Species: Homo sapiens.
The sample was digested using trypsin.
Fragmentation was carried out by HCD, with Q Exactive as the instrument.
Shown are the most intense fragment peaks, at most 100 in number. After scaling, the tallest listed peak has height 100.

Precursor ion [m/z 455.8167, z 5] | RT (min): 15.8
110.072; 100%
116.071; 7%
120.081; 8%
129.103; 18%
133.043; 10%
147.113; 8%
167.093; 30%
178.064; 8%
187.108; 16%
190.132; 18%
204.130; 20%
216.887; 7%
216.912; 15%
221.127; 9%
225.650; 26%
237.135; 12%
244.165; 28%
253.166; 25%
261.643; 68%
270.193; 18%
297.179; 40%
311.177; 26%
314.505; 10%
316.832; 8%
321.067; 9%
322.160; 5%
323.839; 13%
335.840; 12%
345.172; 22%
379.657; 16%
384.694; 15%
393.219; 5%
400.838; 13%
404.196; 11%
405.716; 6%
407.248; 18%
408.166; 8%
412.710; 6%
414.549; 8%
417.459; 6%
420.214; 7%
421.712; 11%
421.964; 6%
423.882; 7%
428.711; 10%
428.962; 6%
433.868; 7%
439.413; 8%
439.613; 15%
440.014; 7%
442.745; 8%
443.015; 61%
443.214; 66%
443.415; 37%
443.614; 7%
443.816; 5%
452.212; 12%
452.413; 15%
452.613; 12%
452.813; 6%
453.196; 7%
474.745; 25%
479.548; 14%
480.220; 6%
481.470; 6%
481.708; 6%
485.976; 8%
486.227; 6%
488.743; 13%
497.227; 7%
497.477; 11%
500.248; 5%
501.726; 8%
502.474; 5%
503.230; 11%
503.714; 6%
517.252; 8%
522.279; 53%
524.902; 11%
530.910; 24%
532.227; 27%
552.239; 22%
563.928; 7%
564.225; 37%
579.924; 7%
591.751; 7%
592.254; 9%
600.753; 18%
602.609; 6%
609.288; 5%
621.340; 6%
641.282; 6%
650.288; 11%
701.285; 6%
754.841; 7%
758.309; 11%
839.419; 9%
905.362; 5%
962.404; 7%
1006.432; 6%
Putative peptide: LRHDVM[Oxidation]AHVH[Carbamidomethyl]TFGHC[Carbamidomethyl]C[Carbamidomethyl]PK
Assignment confidence: 75%
Next best: LRHDVM[Oxidation]AHVHTFGH[Carbamidomethyl]C[Carbamidomethyl]C[Carbamidomethyl]PK, probability 10%
Too few site-determining ions to place the modification firmly.
Source protein: Adenylosuccinate lyase (ADSL, P30566); Position in protein: 84-101; Observed mass: 2274.047 Da
Assigned peaks, assuming the first: 110.072 imm. H, 261.643 b4++, 443.214 parent-CH4SO^5 isotope, 443.015 parent-CH4SO^5, 522.279 b4+, 564.225 y4+, 443.415 parent-CH4SO^5 2nd isotope, 244.165 y2+, 311.177 b5++, 253.166 b2-NH3+, 552.239 y13+++, 204.130 b3++, 129.103 y1-H2O+, 600.753 y9++, 270.193 b2+, 407.248 b3+, 379.657 y6++, 452.413 parent-NH3^5, 384.694 b6++, 479.548 y11+++, 488.743 b8++, 400.838 y9+++, 452.212 parent-H2O^5, 237.135 HV internal, 452.613 parent-NH3^5 isotope, 758.309 y6+, 404.196 y3+, 650.288 y10++, 503.230 y12+++, 133.043 imm. C(cam), 321.067 C[Carbamidomethyl]C[Carbamidomethyl] internal, 839.419 b7+, 592.254 y9-H2O++ isotope, 120.081 imm. F, 147.113 y1+, 433.868 y10+++, 423.882 b10+++, 591.751 y9-H2O++, 420.214 b7++, 453.196 y7++, 443.614 parent-CH4SO^5 3rd isotope, 641.282 y10-H2O++, 621.340 b5+, 503.714 y8++, 1006.432 y8+, 701.285 y5+, 452.813 parent-NH3^5 2nd isotope, 905.362 y7+